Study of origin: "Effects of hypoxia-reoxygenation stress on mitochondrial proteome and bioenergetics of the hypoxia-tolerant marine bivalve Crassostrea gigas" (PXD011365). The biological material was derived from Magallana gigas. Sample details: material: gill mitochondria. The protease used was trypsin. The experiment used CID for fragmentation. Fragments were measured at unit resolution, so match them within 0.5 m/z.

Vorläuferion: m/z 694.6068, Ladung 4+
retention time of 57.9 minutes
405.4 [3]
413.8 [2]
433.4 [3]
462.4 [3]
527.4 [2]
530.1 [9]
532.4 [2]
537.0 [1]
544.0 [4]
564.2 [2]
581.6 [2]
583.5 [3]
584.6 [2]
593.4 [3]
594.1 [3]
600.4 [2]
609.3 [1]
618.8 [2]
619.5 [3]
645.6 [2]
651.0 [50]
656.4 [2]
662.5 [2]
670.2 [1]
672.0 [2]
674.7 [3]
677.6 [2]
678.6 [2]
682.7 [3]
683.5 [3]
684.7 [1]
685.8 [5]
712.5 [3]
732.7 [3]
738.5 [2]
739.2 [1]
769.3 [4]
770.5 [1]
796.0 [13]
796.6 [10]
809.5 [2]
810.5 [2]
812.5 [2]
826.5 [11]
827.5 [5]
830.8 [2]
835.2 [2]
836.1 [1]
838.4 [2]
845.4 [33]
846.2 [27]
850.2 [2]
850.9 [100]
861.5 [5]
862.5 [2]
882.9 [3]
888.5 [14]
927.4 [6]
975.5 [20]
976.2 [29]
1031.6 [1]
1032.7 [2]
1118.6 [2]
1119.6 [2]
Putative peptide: IIDKEINPYVDQWEQEGQFPAKK
Confidence: secure, 99%
Alternatives: none found
PTMs: none; Molecular formula: C127H191N31O39; Monoisotopic mass: 2774.3915 Da; Intensity explained: 59%; Bonds covered: 8 of 22; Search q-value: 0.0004; Order not shown by the fragments: D3-I6, Q12-K23
Peak labels:
- y12(2+), 738.5
- y13(2+), 796.0
- y14(2+), 845.4
- y16(2+), 975.5
- y21(3+), 850.9
- y22(3+), 888.5
- b6, 712.5
- b7, 826.5
- b8(2+), 462.4
- b9(2+), 544.0
- b10(2+), 593.4
- b11(2+), 651.0
- b7-17, 809.5
- b7+i, 827.5